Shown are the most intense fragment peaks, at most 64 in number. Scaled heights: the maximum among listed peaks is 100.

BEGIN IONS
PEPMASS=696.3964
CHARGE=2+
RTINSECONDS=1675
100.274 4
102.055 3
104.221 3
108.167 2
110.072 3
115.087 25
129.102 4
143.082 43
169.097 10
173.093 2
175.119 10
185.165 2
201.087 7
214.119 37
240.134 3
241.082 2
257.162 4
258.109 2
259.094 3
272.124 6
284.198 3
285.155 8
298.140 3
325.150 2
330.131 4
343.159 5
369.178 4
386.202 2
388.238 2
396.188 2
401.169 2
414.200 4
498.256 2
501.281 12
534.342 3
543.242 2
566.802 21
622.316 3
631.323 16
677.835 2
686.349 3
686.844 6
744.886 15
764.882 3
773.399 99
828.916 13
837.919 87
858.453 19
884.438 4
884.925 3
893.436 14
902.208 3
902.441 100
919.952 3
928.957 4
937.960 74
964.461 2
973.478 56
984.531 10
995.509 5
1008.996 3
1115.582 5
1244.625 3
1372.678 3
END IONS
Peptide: IAVLHPVLGDMAR
Est. probability: 90%
Precursor mass error: +2.0 ppm | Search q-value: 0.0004 | Taxon: Akkermansia muciniphila | Order not shown by the fragments: I1-V3, P6-A12
What each peak is:
H immonium	110.072
y1	175.119
b3	284.198
y9(2+)	498.256
b5	534.342
y8	858.453
y9	995.509
Probable second peptide in the scan: AAAAEEGVQEMPERVMTIR [z=3] - b2 143.082, b3 214.119, b4 285.155, b5 414.200, b6 543.242

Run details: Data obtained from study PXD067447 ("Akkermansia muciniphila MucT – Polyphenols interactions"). The sample originates from Akkermansia muciniphila ATCC BAA-835. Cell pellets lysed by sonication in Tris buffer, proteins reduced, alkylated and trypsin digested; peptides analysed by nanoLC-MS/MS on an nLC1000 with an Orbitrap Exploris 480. Digestion protease: trypsin. Fragment spectra were generated by HCD and measured on Orbitrap Exploris 480.